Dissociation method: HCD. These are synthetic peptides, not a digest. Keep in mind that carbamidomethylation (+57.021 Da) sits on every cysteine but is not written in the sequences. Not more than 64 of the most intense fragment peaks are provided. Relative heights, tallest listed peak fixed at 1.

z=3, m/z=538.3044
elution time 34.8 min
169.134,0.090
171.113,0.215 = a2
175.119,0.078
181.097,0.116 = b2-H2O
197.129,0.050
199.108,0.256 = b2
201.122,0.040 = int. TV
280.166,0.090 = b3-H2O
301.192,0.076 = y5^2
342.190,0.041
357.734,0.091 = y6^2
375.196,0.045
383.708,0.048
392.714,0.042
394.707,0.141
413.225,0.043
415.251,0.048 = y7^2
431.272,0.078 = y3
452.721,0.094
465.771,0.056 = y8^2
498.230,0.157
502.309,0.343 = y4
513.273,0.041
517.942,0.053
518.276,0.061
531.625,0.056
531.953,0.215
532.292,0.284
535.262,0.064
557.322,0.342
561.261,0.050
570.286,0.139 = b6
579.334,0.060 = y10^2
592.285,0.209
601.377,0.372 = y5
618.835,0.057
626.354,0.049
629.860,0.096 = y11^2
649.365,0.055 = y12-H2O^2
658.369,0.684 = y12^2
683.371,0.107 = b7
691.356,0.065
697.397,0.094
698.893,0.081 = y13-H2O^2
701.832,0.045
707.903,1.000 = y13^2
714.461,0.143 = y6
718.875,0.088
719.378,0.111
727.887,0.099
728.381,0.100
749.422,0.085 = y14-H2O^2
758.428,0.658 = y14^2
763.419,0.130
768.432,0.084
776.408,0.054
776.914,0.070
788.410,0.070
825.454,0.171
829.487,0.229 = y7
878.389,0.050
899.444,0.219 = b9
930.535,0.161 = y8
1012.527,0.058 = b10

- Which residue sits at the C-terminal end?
  Lysine [K].

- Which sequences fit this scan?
  - PTVGTNLTDIVAQRK, probability 99%

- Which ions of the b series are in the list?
  b2, b6, b7, b9 and b10.